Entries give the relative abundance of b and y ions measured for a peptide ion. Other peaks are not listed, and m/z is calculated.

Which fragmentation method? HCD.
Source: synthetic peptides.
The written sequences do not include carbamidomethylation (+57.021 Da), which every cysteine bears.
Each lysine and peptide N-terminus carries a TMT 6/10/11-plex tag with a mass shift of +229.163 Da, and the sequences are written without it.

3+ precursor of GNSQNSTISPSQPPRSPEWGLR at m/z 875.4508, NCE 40
#1 175.119 (I=100) "y(1)"
#2 531.304 (I=75) "y(4)"
#3 918.448 (I=72) "b(7)"
#4 616.325 (I=55) "b(4)"
#5 730.368 (I=54) "b(5)"
#6 757.399 (I=40) "y(6)"
#7 1118.564 (I=38) "b(9)"
#8 817.400 (I=37) "b(6)"
#9 1031.532 (I=34) "b(8)"
#10 401.235 (I=32) "b(2)"
#11 488.267 (I=32) "b(3)"
#12 597.823 (I=32) "y(10)++"
#13 844.431 (I=32) "y(7)"
#14 287.192 (I=18) "b(1)"
#15 753.894 (I=16) "y(13)++"
#16 1194.638 (I=15) "y(10)"
#17 1005.014 (I=13) "y(18)++"
#18 1225.617 (I=12) "b(21)++"
#19 1047.524 (I=10) "b(18)++"
#20 797.410 (I=9) "y(14)++"
#21 1169.075 (I=9) "b(20)++"
#22 853.952 (I=8) "y(15)++"
#23 904.476 (I=8) "y(16)++"
#24 345.224 (I=7) "y(3)"
#25 947.992 (I=7) "y(17)++"
#26 1169.580 (I=6) "y(21)++"
#27 1302.649 (I=6) "b(11)"
#28 549.296 (I=5) "y(9)++"
#29 934.477 (I=5) "b(16)++"
#30 1112.559 (I=5) "y(20)++"
#31 1430.707 (I=5) "b(12)"
#32 288.203 (I=4) "y(2)"
#33 705.368 (I=4) "y(12)++"

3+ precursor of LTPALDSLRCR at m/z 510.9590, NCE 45
#1 444.302 (I=100) "b(2)"
#2 346.187 (I=58) "y(5)++"
#3 343.254 (I=50) "b(1)"
#4 612.392 (I=39) "b(4)"
#5 175.119 (I=27) "y(1)"
#6 335.150 (I=22) "y(2)"
#7 544.287 (I=20) "y(9)++"
#8 691.367 (I=7) "y(5)"
#9 840.503 (I=6) "b(6)"
#10 594.811 (I=5) "y(10)++"
#11 302.671 (I=3) "y(4)++"
#12 403.701 (I=3) "y(6)++"
#13 495.761 (I=3) "y(8)++"
#14 725.476 (I=3) "b(5)"
#15 1087.568 (I=3) "y(9)"
#16 246.129 (I=2) "y(3)++"
#17 460.243 (I=2) "y(7)++"
#18 491.251 (I=2) "y(3)"
#19 806.394 (I=2) "y(6)"
#20 990.515 (I=2) "y(8)"
#21 919.478 (I=1) "y(7)"
#22 927.535 (I=1) "b(7)"

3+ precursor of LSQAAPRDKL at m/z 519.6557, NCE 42
#1 700.419 (I=100) "b(5)"
#2 558.345 (I=70) "b(3)"
#3 629.382 (I=59) "b(4)"
#4 489.360 (I=46) "y(2)"
#5 343.254 (I=40) "b(1)"
#6 430.286 (I=29) "b(2)"
#7 607.856 (I=28) "y(9)++"
#8 604.387 (I=19) "y(3)"
#9 534.804 (I=17) "b(8)++"
#10 429.274 (I=11) "y(5)++"
#11 477.290 (I=7) "b(7)++"
#12 464.793 (I=5) "y(6)++"
#13 500.311 (I=5) "y(7)++"
#14 564.340 (I=5) "y(8)++"
#15 857.541 (I=4) "y(5)"
#16 1214.705 (I=3) "y(9)"
#17 928.578 (I=2) "y(6)"
#18 999.615 (I=2) "y(7)"
#19 1068.600 (I=2) "b(8)"
#20 132.102 (I=1) "y(1)"
#21 1127.673 (I=1) "y(8)"

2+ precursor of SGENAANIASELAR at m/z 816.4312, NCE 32
#1 873.426 (I=100) "b(7)"
#2 175.119 (I=82) "y(1)"
#3 503.266 (I=54) "b(3)"
#4 359.240 (I=49) "y(3)"
#5 1129.596 (I=46) "y(11)"
#6 759.383 (I=45) "b(6)"
#7 688.346 (I=41) "b(5)"
#8 986.510 (I=41) "b(8)"
#9 317.202 (I=38) "b(1)"
#10 617.309 (I=37) "b(4)"
#11 1273.622 (I=37) "b(11)"
#12 1315.660 (I=35) "y(13)"
#13 944.516 (I=33) "y(9)"
#14 1057.548 (I=32) "b(9)"
#15 1457.743 (I=30) "b(13)"
#16 646.352 (I=29) "y(6)"
#17 1015.553 (I=26) "y(10)"
#18 374.224 (I=15) "b(2)"
#19 575.315 (I=15) "y(5)"
#20 1386.706 (I=15) "b(12)"
#21 1144.580 (I=14) "b(10)"
#22 246.156 (I=11) "y(2)"
#23 1258.639 (I=9) "y(12)"
#24 488.283 (I=8) "y(4)"